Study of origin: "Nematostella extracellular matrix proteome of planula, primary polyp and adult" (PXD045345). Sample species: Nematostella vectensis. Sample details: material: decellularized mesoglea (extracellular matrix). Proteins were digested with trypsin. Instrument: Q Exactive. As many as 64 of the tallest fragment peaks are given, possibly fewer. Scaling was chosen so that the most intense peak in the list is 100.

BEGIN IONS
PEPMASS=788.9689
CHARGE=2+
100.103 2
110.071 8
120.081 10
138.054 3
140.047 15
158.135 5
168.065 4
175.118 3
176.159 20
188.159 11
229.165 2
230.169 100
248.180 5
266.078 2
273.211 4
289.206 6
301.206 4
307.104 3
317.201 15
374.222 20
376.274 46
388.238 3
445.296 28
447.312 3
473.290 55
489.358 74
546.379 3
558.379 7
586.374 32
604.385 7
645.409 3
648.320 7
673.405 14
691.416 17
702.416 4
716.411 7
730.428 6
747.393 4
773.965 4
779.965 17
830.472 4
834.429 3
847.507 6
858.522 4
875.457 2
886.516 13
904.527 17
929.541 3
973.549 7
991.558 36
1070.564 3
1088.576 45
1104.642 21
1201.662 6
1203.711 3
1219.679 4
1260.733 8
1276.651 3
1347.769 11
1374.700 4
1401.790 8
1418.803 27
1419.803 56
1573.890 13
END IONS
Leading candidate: (tmt)-SGVISGGVSDLK(tmt) (99%)
Mods: a TMT 6/10/11-plex tag on the N-terminus and a TMT 6/10/11-plex tag on K12
Chemical formula: C63[13C]8H123N15[15N]2O22
Calculated mass: 1575.9238 Da
Precursor error: -0.3 ppm
Bonds covered: 10 of 11
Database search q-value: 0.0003
Protein's organism: Nematostella vectensis
Observed mass: 1575.923 Da
Stretches of unproven order: G7-V8
Ions assigned: 230.169 = whole tag; 489.358 = y2; 473.290 = b3; 376.274 = y1; 1088.576 = b10; 991.558 = y8; 586.374 = b4; 445.296 = a3; 1104.642 = y9; 374.222 = b2; 904.527 = y7; 779.965 = p-H2O(2+); 691.416 = y4; 317.201 = b1; 673.405 = b5; 886.516 = b8; 1260.733 = y11; 558.379 = a4; 973.549 = b9; 604.385 = y3; 1201.662 = b11; 847.507 = y6; 730.428 = b6; 289.206 = a1; 858.522 = a8; 830.472 = y6-NH3; 1203.711 = y10; 1070.564 = b10-H2O; 645.409 = a5